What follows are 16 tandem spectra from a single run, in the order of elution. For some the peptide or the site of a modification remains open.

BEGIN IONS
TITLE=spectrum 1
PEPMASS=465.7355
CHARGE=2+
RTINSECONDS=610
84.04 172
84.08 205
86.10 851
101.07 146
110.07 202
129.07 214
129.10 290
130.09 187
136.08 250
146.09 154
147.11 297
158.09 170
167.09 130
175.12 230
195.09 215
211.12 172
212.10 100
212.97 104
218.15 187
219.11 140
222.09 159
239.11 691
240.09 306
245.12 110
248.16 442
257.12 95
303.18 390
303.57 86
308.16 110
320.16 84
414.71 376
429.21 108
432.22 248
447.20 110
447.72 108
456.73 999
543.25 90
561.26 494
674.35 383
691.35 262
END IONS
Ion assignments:
84.04	imm E-H2O
86.10	imm L/I
101.07	a1
158.09	y1-NH3
175.12	y1
239.11	b2-H2O
240.09	b2-NH3
257.12	b2
303.18	y2
432.22	y3
456.73	parent-H2O^2
543.25	y4-H2O
561.26	y4
674.35	y5
Candidate: QQIEEQR (prob. 0.80); QQLEEQR (prob. 0.05)
I/L variants: identical fragment masses.

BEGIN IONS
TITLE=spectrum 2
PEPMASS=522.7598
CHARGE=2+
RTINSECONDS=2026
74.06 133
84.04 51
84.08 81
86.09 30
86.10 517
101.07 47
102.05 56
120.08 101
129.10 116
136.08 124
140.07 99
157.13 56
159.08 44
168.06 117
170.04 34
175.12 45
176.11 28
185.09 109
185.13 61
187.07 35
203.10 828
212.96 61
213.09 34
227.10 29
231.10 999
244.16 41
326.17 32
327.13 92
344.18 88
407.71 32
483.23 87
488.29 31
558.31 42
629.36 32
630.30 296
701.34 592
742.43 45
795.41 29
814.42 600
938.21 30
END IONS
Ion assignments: -
Candidate: no peptide assigned

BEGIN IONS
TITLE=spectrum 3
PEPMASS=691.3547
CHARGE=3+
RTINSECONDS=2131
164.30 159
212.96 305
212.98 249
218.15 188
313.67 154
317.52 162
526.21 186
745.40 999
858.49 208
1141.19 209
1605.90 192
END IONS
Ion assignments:
218.15	y2
745.40	b6
858.49	b7
Candidate: C(+71.04)KLESILAEMC(+71.04)PHTRAK (prob. 0.35)

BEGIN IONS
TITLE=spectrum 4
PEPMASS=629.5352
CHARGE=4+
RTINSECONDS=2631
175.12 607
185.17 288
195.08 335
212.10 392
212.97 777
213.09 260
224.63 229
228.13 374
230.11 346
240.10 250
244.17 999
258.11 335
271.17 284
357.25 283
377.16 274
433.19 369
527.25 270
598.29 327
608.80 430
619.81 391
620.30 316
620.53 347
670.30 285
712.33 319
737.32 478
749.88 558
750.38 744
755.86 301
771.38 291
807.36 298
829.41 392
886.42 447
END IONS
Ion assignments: -
Candidate: none found

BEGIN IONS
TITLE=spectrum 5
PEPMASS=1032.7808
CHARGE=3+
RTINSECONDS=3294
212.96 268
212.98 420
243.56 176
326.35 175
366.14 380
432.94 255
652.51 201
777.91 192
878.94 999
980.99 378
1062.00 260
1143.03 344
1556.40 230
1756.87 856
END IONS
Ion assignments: -
Candidate: no confident match

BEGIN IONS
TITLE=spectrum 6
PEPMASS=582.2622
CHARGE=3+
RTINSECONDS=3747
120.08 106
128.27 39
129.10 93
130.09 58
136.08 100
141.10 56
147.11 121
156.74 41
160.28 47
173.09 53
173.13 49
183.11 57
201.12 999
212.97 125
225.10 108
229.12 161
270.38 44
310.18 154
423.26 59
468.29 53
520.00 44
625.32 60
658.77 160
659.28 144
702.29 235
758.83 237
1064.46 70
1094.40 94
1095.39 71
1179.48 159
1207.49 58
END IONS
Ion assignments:
120.08	imm F
129.10	y1-H2O
130.09	y1-NH3
147.11	y1
201.12	a2
229.12	b2
702.29	y10^2
758.83	y11^2
1064.46	y8-H2O
1179.48	b9-NH3
Candidate: DLIFC(+71.04)M(+15.99)EQERDMK (prob. 0.60); DLIFC(+71.04)MEQERDM(+15.99)K (prob. 0.20)
Localization is not certain.

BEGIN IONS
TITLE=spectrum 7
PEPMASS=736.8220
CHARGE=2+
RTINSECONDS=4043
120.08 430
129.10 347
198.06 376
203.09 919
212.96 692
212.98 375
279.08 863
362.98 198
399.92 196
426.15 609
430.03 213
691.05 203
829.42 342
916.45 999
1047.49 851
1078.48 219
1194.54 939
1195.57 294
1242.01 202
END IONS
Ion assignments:
120.08	imm F
279.08	b2
426.15	b3
829.42	y7
916.45	y8
1047.49	y9
1194.54	y10
Candidate: M(+15.99)MFMSTATAFYR (prob. 0.50); MM(+15.99)FMSTATAFYR (prob. 0.40)
Localization is not certain.

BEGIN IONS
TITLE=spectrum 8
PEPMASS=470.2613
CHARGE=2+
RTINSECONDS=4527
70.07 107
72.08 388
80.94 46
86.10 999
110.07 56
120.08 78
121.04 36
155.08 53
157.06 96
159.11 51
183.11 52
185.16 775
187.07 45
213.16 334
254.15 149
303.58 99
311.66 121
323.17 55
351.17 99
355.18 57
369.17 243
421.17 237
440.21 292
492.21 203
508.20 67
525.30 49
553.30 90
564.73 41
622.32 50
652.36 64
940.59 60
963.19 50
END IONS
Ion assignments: -
Candidate: not identified

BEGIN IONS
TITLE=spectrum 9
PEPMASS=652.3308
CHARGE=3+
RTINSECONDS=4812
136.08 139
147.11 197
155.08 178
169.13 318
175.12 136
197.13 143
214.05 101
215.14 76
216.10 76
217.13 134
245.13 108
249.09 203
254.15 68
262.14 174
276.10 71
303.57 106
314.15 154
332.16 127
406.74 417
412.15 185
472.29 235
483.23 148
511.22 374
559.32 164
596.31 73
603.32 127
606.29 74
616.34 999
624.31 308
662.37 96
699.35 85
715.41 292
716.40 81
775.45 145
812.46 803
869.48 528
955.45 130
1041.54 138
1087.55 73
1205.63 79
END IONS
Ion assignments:
136.08	imm Y
155.08	internal-GP
169.13	internal-PV-CO
175.12	y1
197.13	internal-PV
245.13	y2-NH3
249.09	b2
254.15	internal-GPV
276.10	internal-SMG
314.15	internal-PFS-H2O
332.16	internal-PFS
406.74	y8^2
412.15	b3
472.29	y4
483.23	a4
511.22	b4
559.32	y5
596.31	a5
606.29	b5-H2O
616.34	y6
624.31	b5
715.41	y7
812.46	y8
869.48	y9
955.45	b8
1087.55	y11
Candidate: TM(+15.99)YVIPFSMGPVGSPLSR (prob. 0.99)

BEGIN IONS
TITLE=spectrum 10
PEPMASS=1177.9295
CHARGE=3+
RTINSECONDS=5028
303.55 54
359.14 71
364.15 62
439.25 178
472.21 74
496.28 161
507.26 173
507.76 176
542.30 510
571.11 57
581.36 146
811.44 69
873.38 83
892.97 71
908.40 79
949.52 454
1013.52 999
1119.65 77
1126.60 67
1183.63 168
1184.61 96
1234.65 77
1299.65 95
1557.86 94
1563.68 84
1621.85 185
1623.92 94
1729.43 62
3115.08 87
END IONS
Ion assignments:
364.15	b3
439.25	internal-PIID
496.28	internal-PIIDG
507.26	y9^2
507.76	y9^2 iso1
542.30	y5
811.44	y15^2
892.97	y16^2
908.40	b8
949.52	y9-CH4SO
1013.52	y9
1126.60	y10
1183.63	y11
1234.65	y12-CH4SO
1621.85	y15
Candidate: YEASTNELINEELGIAYPIIDGIPNM(+15.99)IPQAAR (prob. 0.90)

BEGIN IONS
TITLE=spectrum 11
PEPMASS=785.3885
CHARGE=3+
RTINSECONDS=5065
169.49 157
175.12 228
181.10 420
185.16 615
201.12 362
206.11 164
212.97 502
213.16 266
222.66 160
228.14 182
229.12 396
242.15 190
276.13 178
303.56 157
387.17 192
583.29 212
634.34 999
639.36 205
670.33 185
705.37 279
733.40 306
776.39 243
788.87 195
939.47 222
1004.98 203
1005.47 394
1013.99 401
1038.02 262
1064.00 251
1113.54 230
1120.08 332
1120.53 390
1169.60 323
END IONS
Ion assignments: -
Candidate: unidentified

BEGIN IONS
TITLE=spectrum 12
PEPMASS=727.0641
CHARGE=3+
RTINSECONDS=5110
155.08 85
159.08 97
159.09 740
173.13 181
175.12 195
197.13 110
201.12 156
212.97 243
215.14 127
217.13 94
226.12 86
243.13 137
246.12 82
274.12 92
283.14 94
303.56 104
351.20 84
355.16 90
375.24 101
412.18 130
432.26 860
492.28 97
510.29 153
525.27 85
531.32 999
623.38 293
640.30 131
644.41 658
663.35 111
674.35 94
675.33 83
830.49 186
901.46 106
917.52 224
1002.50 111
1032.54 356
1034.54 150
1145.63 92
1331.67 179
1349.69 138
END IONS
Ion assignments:
155.08	internal-GP
159.08	internal-GT
159.09	imm W
173.13	internal-TV-CO
175.12	y1
201.12	internal-TV
215.14	a2
226.12	internal-PQ
243.13	b2
246.12	internal-SW-CO
274.12	internal-SW
283.14	internal-GPQ
355.16	internal-PQE
375.24	y3
412.18	internal-GPQE
432.26	y4
492.28	b5-H2O
510.29	b5
531.32	y5
623.38	b6
644.41	y6
830.49	y7
917.52	y8
1032.54	y9
1034.54	b10
1145.63	y10
1331.67	b13-H2O
1349.69	b13
Candidate: LEGPLLGPQELDSWLVGTVR (prob. 0.99)

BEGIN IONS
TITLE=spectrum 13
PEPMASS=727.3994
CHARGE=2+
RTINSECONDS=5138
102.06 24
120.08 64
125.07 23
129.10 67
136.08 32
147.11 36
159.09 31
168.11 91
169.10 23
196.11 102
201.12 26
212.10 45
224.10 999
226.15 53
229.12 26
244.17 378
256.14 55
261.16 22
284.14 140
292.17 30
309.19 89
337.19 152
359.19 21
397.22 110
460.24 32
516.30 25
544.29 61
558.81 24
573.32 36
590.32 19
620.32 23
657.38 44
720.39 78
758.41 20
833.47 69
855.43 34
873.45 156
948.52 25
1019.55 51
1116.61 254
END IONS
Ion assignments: -
Candidate: not identified

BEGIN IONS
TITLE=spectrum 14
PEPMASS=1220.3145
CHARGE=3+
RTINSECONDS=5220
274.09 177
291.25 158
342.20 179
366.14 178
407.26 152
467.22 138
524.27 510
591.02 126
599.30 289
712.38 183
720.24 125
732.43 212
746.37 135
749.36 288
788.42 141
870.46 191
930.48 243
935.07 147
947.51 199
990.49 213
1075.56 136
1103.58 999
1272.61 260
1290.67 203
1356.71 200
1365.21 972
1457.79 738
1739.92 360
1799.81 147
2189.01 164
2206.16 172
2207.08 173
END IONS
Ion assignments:
342.20	b3
407.26	y3
467.22	internal-PPGQS
524.27	internal-PPISE
599.30	b6
712.38	b7
732.43	y6
870.46	y16^2
930.48	b9
947.51	y8
1075.56	y9
1103.58	y21^2
1356.71	y26-NH3^2
1365.21	y26^2
1457.79	y13
1739.92	y16
2206.16	y21
Candidate: DLLAADIFAPPISEPPGQSPGQPATLQTNPLDLFK (prob. 0.90)

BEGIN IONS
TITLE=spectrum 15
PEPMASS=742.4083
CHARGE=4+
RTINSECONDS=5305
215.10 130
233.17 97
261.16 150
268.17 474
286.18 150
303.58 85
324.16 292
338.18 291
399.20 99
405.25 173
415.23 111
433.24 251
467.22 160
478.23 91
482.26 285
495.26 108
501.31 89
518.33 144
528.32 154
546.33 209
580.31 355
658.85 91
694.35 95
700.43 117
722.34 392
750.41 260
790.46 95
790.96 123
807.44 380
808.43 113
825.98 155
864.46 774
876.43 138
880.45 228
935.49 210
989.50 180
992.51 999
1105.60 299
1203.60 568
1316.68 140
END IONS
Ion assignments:
215.10	internal-VD
233.17	internal-LF-CO
261.16	internal-LF
268.17	b3-H2O
286.18	b3
324.16	internal-PPE
338.18	y2
399.20	internal-PGPF
405.25	a4
415.23	b4-H2O
433.24	b4
467.22	y3
478.23	internal-PPEPG
482.26	internal-PGIVD
518.33	a5
528.32	b5-H2O
546.33	b5
580.31	y4
658.85	y13-NH3^2
750.41	y6
807.44	y7
864.46	y8
935.49	y9
992.51	y10
1105.60	y11
1316.68	y13-NH3
Candidate: ATLFLPPEPGPFPGIVDILGAGGGLLEYR (prob. 0.90)

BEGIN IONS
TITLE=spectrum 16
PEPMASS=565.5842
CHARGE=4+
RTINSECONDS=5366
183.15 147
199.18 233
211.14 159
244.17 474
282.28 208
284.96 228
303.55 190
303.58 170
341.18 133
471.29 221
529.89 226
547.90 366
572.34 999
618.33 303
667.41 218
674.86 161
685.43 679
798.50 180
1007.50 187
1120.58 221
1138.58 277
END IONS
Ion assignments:
183.15	internal-LP-CO
211.14	internal-LP
244.17	y2
341.18	y3-NH3
471.29	y4
572.34	y5
618.33	b11^2
667.41	y6-H2O
674.86	b12^2
685.43	y6
798.50	y7
1007.50	b9-H2O
1120.58	b10-H2O
1138.58	b10
Candidate: ENALM(+15.99)SLHILPLLLLTLNPK (prob. 0.90)

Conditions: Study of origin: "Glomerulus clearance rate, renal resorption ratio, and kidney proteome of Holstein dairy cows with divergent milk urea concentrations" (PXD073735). The sample analysed here came from Bos taurus. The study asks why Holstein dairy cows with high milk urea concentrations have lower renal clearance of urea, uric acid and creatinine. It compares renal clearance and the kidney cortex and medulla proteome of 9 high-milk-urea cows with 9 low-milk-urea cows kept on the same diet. Sample details: strain: German Holstein; material: kidney cortex and medulla; medium: total mixed ration, 15% crude protein. Enzyme used for proteolysis: trypsin. What were the spectra measured on? Q Exactive HF.